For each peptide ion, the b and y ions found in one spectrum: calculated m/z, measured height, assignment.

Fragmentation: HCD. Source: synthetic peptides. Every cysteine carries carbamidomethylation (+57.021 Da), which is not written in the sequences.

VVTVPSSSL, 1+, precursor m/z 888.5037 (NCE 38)
132.10:73 [y1]
199.14:999 [b2]
219.13:338 [y2]
300.19:792 [b3]
306.17:152 [y3]
393.20:106 [y4]
490.25:831 [y5]
589.32:40 [y6]

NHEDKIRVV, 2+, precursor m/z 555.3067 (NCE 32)
118.09:46 [y1]
252.11:770 [b2]
373.26:117 [y3]
381.15:152 [b3]
447.23:136 [b7^2+]
486.34:117 [y4]
496.18:141 [b4]
496.77:49 [b8^2+]
498.29:796 [y8^2+]
614.43:356 [y5]
729.46:550 [y6]
858.50:999 [y7]

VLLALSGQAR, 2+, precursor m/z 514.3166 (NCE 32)
175.12:75 [y1]
213.16:769 [b2]
246.16:14 [y2]
316.18:55 [y6^2+]
326.24:238 [b3]
374.21:13 [y3]
397.28:128 [b4]
408.24:17 [y8^2+]
431.24:238 [y4]
464.78:5 [y9^2+]
510.36:15 [b5]
518.27:712 [y5]
631.35:730 [y6]
702.39:915 [y7]
815.47:999 [y8]
928.56:71 [y9]

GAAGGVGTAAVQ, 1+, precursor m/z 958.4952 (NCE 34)
129.07:121 [b2]
147.08:827 [y1]
200.10:231 [b3]
246.14:999 [y2]
257.12:430 [b4]
314.15:982 [b5]
317.18:86 [y3]
413.21:902 [b6]
470.24:272 [b7]
546.29:115 [y6]
571.28:300 [b8]
642.32:479 [b9]
713.36:412 [b10]
812.43:145 [b11]

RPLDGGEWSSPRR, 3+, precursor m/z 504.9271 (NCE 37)
175.12:999 [y1]
214.64:87 [y3^2+]
254.16:90 [b2]
258.16:80 [y4^2+]
301.67:78 [y5^2+]
367.25:63 [b3]
394.71:513 [y6^2+]
428.27:97 [y3]
456.22:31 [b8^2+]
459.23:31 [y7^2+]
482.27:371 [b4]
515.30:98 [y4]
516.25:699 [y9^2+]
539.29:68 [b5]
573.77:158 [y10^2+]
596.32:317 [b6]
602.34:177 [y5]
630.31:172 [y11^2+]
669.83:142 [b12^2+]
678.84:719 [y12^2+]
725.36:783 [b7]
788.42:36 [y6]
911.44:73 [b8]
1085.50:33 [b10]
1182.55:32 [b11]

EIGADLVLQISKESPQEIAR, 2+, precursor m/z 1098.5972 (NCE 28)
175.12:119 [y1]
243.13:20 [b2]
246.16:89 [y2]
300.16:51 [b3]
359.24:97 [y3]
371.19:21 [b4]
486.22:110 [b5]
599.30:226 [b6]
693.37:25 [y12^2+]
698.37:381 [b7]
713.39:311 [y6]
749.91:156 [y13^2+]
799.45:142 [y14^2+]
800.43:557 [y7]
811.46:186 [b8]
855.99:454 [y15^2+]
913.50:138 [y16^2+]
929.47:369 [y8]
939.51:270 [b9]
949.02:63 [y17^2+]
977.53:319 [y18^2+]
1034.08:83 [y19^2+]
1052.60:196 [b10]
1057.56:257 [y9]
1139.63:52 [b11]
1144.60:999 [y10]
1257.68:526 [y11]
1267.73:63 [b12]
1385.74:420 [y12]
1396.77:155 [b13]
1483.80:85 [b14]
1498.82:419 [y13]
1597.89:81 [y14]

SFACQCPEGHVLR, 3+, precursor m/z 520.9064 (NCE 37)
175.12:162 [y1]
235.11:333 [b2]
262.67:27 [y4^2+]
288.20:119 [y2]
291.18:37 [y5^2+]
306.14:41 [b3]
355.70:14 [y6^2+]
387.27:115 [y3]
404.23:227 [y7^2+]
466.18:6 [b4]
484.24:100 [y8^2+]
524.33:81 [y4]
548.27:8 [y9^2+]
581.35:366 [y5]
594.23:4 [b5]
628.29:33 [y10^2+]
663.81:13 [y11^2+]
710.39:125 [y6]
807.45:999 [y7]
967.48:299 [y8]
1095.54:107 [y9]

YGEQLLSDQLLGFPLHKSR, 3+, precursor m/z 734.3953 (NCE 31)
175.12:77 [y1]
221.09:407 [b2]
262.15:173 [y2]
264.16:49 [y4^2+]
320.70:14 [y5^2+]
350.13:319 [b3]
369.22:245 [y6^2+]
390.25:187 [y3]
442.76:59 [y7^2+]
471.27:117 [y8^2+]
478.19:235 [b4]
527.30:226 [y4]
527.81:146 [y9^2+]
584.35:85 [y10^2+]
591.28:149 [b5]
640.39:141 [y5]
648.38:143 [y11^2+]
704.36:73 [b6]
705.90:165 [y12^2+]
737.44:999 [y6]
749.41:673 [y13^2+]
791.39:16 [b7]
805.95:690 [y14^2+]
862.50:376 [y15^2+]
884.51:203 [y7]
906.42:21 [b8]
926.53:149 [y16^2+]
941.53:913 [y8]
970.52:9 [b17^2+]
991.05:51 [y17^2+]
1019.56:209 [y18^2+]
1034.48:61 [b9]
1054.62:464 [y9]
1147.56:32 [b10]
1167.70:134 [y10]
1295.76:48 [y11]
1410.79:21 [y12]
1497.82:62 [y13]
1610.90:15 [y14]